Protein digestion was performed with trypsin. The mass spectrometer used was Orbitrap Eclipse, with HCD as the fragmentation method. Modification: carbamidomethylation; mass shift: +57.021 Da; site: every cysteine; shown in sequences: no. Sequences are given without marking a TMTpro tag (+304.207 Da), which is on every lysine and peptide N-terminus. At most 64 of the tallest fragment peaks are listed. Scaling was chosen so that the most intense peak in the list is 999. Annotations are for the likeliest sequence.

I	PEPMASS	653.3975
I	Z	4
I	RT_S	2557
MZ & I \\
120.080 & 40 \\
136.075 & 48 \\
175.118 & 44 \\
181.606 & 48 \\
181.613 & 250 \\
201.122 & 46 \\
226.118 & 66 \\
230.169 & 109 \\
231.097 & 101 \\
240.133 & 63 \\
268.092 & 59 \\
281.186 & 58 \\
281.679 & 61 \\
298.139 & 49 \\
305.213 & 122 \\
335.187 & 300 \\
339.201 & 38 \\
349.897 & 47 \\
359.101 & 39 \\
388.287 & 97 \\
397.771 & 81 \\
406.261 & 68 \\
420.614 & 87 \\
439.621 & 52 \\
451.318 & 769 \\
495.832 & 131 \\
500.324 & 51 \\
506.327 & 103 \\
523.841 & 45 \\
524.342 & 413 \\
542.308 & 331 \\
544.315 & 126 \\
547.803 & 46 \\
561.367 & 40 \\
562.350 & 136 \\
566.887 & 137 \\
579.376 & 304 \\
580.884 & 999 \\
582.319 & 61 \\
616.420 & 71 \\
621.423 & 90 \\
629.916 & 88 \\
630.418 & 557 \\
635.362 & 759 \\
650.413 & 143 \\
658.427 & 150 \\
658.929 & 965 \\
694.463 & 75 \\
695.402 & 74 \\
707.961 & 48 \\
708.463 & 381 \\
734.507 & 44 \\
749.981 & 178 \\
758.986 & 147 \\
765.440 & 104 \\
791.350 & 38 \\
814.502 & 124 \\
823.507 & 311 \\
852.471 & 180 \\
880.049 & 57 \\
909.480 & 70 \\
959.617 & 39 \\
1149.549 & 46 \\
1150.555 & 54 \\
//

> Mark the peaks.
451.318,y1+
579.376,y2+
650.413,y3+
765.440,y4+
852.471,y5+
547.803,y7++
397.771,b2++
495.832,b4++
524.342,b5++
580.884,b6++
630.418,b7++
658.929,b8++
708.463,b9++
758.986,b10++
823.507,b11++
880.049,b12++
561.367,y2-H2O+
562.350,y2-NH3+
281.679,y2-NH3++
749.981,b10-H2O++
814.502,b11-H2O++
201.122,int(VT)
231.097,int(TE)
305.213,intact tag

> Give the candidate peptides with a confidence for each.
GKPVGLVGVTELSDAQK
Confidence: firm, 99%

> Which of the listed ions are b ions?
b2, b4, b5, b6, b7, b8, b9, b10, b11 and b12.

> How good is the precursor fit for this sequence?
Referenced to the computed m/z of 653.3966, the error is +1.3 ppm.

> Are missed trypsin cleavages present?
None.